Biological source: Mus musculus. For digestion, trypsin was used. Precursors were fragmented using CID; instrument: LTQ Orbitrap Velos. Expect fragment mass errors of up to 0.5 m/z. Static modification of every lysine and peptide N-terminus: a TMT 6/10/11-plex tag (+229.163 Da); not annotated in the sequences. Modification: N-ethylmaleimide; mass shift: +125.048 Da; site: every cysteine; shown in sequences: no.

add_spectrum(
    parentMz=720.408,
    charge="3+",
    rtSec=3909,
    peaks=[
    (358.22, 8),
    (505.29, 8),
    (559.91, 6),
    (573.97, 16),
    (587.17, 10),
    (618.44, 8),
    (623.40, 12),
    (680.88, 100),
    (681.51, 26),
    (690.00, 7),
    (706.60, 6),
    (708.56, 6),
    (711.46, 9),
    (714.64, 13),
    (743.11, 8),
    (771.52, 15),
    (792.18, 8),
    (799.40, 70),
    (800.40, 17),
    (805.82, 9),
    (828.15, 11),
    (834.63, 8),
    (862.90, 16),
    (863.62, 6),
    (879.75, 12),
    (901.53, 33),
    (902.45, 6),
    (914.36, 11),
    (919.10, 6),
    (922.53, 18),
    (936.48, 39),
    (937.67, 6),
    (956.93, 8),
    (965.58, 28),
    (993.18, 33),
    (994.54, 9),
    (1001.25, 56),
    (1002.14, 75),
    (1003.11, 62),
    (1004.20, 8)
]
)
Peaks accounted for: [(799.40, "y7"), (914.36, "y8 +D"), (743.11, "y11 2+ +NKV"), (828.15, "y13 2+ +LG"), (901.53, "y14 2+ +F"), (358.22, "b1 +Q"), (505.29, "b2 +F"), (618.44, "b3 +L"), (573.97, "b6 2+ +GNK"), (623.40, "b7 2+ +V"), (680.88, "b8 2+ +D"), (805.82, "b10 2+ +SY"), (834.63, "b11 2+ +G"), (862.90, "b12 2+ +G"), (936.48, "b13 2+ +F"), (993.18, "b14 2+ +L"), (771.52, "y12 2+ or b5-H2O"), (714.64, "parent-H2O 3+"), (800.40, "y7 13C")]
Top hit: QFLGNKVDSYGGFLR, almost certain, 99%
Modified residues: only the fixed ones | Molecular formula: C94[13C]8H157N23[15N]2O26 | Share of listed intensity explained: 54% | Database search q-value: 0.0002 | From protein: Basement membrane-specific heparan sulfate proteoglycan core protein (Hspg2, Q05793) | Neutral mass: 2158.202 Da | Stretches of unproven order: N5-K6, S9-Y10